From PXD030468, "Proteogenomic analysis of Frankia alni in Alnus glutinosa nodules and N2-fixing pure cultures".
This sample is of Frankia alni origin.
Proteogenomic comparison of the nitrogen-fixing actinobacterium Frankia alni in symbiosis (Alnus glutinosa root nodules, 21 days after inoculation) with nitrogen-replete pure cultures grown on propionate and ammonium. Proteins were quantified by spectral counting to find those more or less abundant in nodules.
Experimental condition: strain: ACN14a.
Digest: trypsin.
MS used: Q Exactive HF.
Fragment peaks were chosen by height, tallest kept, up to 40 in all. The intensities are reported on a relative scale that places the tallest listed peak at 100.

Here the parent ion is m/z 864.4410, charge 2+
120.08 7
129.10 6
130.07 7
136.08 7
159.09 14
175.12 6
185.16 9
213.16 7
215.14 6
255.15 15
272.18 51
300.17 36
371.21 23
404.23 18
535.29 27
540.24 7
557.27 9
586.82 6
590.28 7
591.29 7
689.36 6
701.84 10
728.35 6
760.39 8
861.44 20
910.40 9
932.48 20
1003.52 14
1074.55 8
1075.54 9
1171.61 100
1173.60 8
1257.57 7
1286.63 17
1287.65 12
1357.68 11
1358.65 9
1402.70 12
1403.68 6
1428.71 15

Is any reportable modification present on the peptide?
Nope.

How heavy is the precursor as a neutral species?
Mass (neutral) 1726.867 Da, computed as (m/z − 1.00728) × 2.

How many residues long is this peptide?
Residue count: 18.

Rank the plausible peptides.
WLAADPAAATAVADASAR
Confidence in the match: confident

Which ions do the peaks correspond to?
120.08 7 unknown
129.10 6 unknown
130.07 7 unknown
136.08 7 unknown
159.09 14 imm. W
175.12 6 y(1)
185.16 9 unknown
213.16 7 unknown
215.14 6 unknown
255.15 15 unknown
272.18 51 a(2)
300.17 36 b(2)
371.21 23 b(3)
404.23 18 y(4)
535.29 27 unknown
540.24 7 unknown
557.27 9 b(5)
586.82 6 unknown
590.28 7 y(6)
591.29 7 unknown
689.36 6 y(7)
701.84 10 unknown
728.35 6 unknown
760.39 8 y(8)
861.44 20 y(9)
910.40 9 unknown
932.48 20 y(10)
1003.52 14 y(11)
1074.55 8 y(12)
1075.54 9 unknown
1171.61 100 y(13)
1173.60 8 unknown
1257.57 7 unknown
1286.63 17 y(14)
1287.65 12 unknown
1357.68 11 y(15)
1358.65 9 unknown
1402.70 12 unknown
1403.68 6 unknown
1428.71 15 y(16)

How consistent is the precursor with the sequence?
m/z (calc) = 864.4392; error = +2.1 ppm.

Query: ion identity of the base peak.
The peak at m/z 1171.61 comes from y(13), that is, the last 13 residues (PAAATAVADASAR), charge 1+.